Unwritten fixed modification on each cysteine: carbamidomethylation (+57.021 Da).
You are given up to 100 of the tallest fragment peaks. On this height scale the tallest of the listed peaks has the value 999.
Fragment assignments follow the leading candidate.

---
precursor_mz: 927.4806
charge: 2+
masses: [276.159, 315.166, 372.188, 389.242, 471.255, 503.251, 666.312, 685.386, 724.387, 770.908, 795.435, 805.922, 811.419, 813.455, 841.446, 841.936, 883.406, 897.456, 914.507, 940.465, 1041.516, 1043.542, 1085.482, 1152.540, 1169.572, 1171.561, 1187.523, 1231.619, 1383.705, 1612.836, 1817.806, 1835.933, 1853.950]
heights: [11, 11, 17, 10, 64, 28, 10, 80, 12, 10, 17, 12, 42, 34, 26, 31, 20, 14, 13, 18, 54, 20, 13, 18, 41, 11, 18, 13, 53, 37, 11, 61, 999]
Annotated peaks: y2+ +EK at 276.159, y3+ +L at 389.242, y6+ +TSF at 724.387, y7+ +S at 811.419, y8+ +E at 940.465, y9+ +T at 1041.516, y10+ +Q at 1169.572, y11+ +K[+86.0368] at 1383.705, y14++ +AGV at 805.922, y15++ +A at 841.446, b4+ at 315.166, b5+ +G at 372.188, b6+ +V at 471.255, b7+ +K[+86.0368] at 685.386, b8+ +Q at 813.455, b9+ +T at 914.507, b10+ +E at 1043.542, b12+ +ST at 1231.619, y10-NH3+ at 1152.540, b8-H2O+ at 795.435, b9-NH3+ at 897.456, p+ at 1853.950
Peptide candidates:
- ATAAGVK[+86.0368]QTESTSFLEK: fairly high, 90%
PTMs: hydroxyisobutyrylation on K7 | Precursor mass error: +2.6 ppm | Explained intensity: 86% | Bond coverage: 13 of 16

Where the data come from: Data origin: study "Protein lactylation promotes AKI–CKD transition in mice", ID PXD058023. The sample material stems from Mus musculus. Proteins were digested with trypsin. The mass spectrometer was timsTOF Pro. Note that fragments of known charge are reported as if singly charged.